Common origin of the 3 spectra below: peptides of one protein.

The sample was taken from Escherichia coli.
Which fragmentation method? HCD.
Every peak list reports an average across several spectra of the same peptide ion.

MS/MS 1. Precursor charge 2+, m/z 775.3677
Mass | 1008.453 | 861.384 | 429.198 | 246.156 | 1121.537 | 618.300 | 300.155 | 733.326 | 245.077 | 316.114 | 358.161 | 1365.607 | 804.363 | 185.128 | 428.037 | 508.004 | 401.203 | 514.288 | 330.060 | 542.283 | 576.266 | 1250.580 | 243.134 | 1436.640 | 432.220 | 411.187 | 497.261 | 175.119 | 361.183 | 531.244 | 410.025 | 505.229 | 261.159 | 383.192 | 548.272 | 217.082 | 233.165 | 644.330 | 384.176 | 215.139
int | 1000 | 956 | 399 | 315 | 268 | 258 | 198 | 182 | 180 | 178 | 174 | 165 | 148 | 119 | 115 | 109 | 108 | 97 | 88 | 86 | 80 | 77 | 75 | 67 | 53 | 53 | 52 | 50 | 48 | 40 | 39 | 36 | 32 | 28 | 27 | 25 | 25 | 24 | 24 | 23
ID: IADELFGADWADAR
Certainty: firm
Peak identities: 175.119 is y1+ | 185.128 is b2+ | 215.139 is int(EL-CO) | 217.082 is int(DE-CO) | 233.165 is int(LF-CO) | 243.134 is int(EL) | 245.077 is int(DE) | 246.156 is y2+ | 261.159 is int(LF) | 300.155 is b3+ | 316.114 is int(ADE) | 358.161 is int(DEL) | 361.183 is y3+ | 401.203 is a4+ | 411.187 is b4-H2O+ | 429.198 is b4+ | 432.220 is y4+ | 505.229 is int(DELF) | 514.288 is a5+ | 542.283 is b5+ | 618.300 is y5+ | 733.326 is y6+ | 804.363 is y7+ | 861.384 is y8+ | 1008.453 is y9+ | 1121.537 is y10+ | 1250.580 is y11+ | 1365.607 is y12+ | 1436.640 is y13+

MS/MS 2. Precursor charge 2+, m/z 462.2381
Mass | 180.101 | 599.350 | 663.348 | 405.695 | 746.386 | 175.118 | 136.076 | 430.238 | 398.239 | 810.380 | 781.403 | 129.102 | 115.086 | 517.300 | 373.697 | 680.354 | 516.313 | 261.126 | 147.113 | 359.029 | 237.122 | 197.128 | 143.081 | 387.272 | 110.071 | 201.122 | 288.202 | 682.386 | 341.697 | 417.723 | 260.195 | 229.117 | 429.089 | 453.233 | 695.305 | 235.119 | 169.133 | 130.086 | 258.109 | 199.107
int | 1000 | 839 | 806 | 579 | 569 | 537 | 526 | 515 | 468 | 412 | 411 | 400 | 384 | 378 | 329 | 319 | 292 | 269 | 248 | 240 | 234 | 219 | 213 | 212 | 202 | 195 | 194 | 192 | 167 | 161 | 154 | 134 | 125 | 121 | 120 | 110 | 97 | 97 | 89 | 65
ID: IM[Oxidation]M[Oxidation]EVIR
Certainty: firm
Peak identities: 175.118 is y1+ | 197.128 is b2-CH4SO+ | 261.126 is b2+ | 288.202 is y2+ | 373.697 is y6-CH4SO++ | 387.272 is y3+ | 405.695 is y6++ | 430.238 is parent-CH4SO++ | 453.233 is parent-H2O++ | 516.313 is y4+ | 599.350 is y5-CH4SO+ | 663.348 is y5+ | 746.386 is y6-CH4SO+ | 810.380 is y6+

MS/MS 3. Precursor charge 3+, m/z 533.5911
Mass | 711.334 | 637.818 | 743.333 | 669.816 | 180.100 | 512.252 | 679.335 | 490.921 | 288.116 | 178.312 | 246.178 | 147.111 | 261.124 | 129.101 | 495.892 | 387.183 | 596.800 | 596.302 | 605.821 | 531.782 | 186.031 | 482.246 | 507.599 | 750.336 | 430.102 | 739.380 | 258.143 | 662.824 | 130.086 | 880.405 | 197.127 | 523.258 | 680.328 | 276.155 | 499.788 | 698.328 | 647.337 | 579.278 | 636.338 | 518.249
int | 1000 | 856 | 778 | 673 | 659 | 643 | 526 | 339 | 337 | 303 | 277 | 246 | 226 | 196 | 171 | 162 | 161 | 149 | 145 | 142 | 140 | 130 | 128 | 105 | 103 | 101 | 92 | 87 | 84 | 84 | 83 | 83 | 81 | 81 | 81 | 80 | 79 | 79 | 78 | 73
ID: IM[Oxidation]M[Oxidation]EVIRDM[Oxidation]GVEK
Certainty: firm
Peak identities: 129.101 is y1-H2O+ | 130.086 is y1-NH3+ | 147.111 is y1+ | 197.127 is b2-CH4SO+ | 258.143 is y2-H2O+ | 261.124 is b2+ | 276.155 is y2+ | 482.246 is y8++ | 495.892 is y12+++ | 499.788 is y9-CH4SO++ | 512.252 is parent-CH4SO+++ | 523.258 is y9-NH3++ | 531.782 is y9++ | 579.278 is y5+ | 596.302 is y10++ | 596.800 is y10++ 13C | 637.818 is y11-CH4SO++ | 669.816 is y11++ | 711.334 is y12-CH4SO++ | 743.333 is y12++

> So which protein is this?
Deoxyribose-phosphate aldolase (deoC, P0A6L0).

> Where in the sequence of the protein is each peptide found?
IMMEVIR (184-190), IMMEVIRDMGVEK (184-196), IADELFGADWADAR (218-231).

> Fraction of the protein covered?
That is 27 of 259 residues, so 10%.